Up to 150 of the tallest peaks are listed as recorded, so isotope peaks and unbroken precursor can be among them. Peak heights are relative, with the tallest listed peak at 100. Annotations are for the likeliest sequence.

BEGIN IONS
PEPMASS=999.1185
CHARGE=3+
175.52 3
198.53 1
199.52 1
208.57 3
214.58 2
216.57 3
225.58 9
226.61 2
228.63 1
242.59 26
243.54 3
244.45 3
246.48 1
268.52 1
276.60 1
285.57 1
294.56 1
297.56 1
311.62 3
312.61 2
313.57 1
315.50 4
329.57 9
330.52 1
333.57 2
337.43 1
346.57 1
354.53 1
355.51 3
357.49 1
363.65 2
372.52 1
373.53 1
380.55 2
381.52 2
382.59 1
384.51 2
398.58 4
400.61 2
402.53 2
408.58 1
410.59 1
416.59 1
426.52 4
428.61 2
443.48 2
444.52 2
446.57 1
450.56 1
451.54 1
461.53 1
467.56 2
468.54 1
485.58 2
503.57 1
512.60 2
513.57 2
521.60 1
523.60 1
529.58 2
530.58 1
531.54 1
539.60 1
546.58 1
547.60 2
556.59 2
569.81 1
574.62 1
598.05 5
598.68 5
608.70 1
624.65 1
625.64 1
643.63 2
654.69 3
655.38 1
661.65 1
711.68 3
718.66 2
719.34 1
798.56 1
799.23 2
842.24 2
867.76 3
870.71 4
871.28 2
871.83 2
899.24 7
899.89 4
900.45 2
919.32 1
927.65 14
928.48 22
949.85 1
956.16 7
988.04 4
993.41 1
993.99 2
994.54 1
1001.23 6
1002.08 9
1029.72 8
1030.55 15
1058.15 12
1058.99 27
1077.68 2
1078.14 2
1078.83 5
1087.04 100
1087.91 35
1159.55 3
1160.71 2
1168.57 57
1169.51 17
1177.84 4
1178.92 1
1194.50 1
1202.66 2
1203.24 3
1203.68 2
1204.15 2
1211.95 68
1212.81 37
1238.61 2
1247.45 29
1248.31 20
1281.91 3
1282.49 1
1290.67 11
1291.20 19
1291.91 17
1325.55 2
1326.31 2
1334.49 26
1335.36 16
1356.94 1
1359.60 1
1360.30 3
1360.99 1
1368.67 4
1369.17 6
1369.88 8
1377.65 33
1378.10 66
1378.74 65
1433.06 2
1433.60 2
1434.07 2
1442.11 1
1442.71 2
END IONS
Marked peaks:
  870.71 y17(2+)
  899.24 y18(2+)
  927.65 y19(2+)
  1001.23 y20(2+)
  1029.72 y21(2+)
  1058.15 y22(2+)
  1211.95 y25(2+)
  1247.45 y26(2+)
  1334.49 y28(2+)
  1377.65 y29(2+)
  1202.66 y25-18(2+)
  1368.67 y29-18(2+)
  1290.67 y27(2+) or y13-17
Assignment: LQSSSASYGGGFGGGSC(cam)QLGGGRGVSTC(cam)STR
Confidence in the match: 0.99
Intensity explained: 22%; Bond coverage: 10 of 30; Protein match: Keratin, type I cytoskeletal 13 (KRT13, P13646); Observed mass: 2994.334 Da; Order taken from the database: L1-Q2, S7-G9, G15-R31

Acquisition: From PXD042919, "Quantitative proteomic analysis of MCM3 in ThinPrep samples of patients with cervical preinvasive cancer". The sample comes from Homo sapiens. Sample details: material: cervical cytology cells (ThinPrep liquid-based sample); method: Orbitrap Fusion Lumos, DDA. The protein sample was treated with trypsin for digestion. The fragment scans are low resolution (about ±0.5 m/z).